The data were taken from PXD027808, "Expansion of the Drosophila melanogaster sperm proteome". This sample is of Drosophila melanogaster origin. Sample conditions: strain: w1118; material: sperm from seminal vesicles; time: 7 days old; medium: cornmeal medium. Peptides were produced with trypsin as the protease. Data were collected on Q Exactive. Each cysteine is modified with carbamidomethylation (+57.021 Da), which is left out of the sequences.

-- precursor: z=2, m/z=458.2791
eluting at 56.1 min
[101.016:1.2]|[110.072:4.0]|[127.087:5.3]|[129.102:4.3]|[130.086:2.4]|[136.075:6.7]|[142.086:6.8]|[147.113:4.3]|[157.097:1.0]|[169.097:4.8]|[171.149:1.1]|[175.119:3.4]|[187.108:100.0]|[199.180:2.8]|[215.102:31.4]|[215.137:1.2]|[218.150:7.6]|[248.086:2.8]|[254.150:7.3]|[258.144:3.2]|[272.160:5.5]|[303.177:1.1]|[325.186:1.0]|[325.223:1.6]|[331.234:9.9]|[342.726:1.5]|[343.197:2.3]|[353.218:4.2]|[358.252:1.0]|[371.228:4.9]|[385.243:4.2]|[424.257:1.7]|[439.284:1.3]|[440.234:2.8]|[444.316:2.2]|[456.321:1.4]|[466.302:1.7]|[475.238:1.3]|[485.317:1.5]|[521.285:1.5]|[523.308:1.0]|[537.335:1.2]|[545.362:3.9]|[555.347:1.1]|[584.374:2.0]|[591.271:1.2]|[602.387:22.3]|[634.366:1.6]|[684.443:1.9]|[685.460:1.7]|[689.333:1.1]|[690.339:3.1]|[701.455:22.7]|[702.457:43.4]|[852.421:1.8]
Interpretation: DVVGTIIAK
Probability correct: 0.99
Runners-up: none
PTMs: none
Chemical formula: C41H74N10O13
Precursor mass error: -0.0 ppm
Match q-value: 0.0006
From protein: Male fertility factor kl5 (kl-5, Q5LJN5)
Location: 1859-1867
Species: Drosophila melanogaster
Measured neutral mass: 914.544 Da
Assigned peaks:
m/z 147.113: y1
m/z 218.150: y2
m/z 331.234: y3
m/z 444.316: y4
m/z 545.362: y5
m/z 602.387: y6
m/z 701.455: y7
m/z 215.102: b2
m/z 129.102: y1-H2O
m/z 130.086: y1-NH3
m/z 584.374: y6-H2O
m/z 187.108: a2
m/z 157.097: internal VG
m/z 215.137: internal TI
m/z 254.150: internal GTI-H2O
m/z 258.144: internal VGT
m/z 272.160: internal GTI
m/z 371.228: internal VGTI
m/z 385.243: internal GTII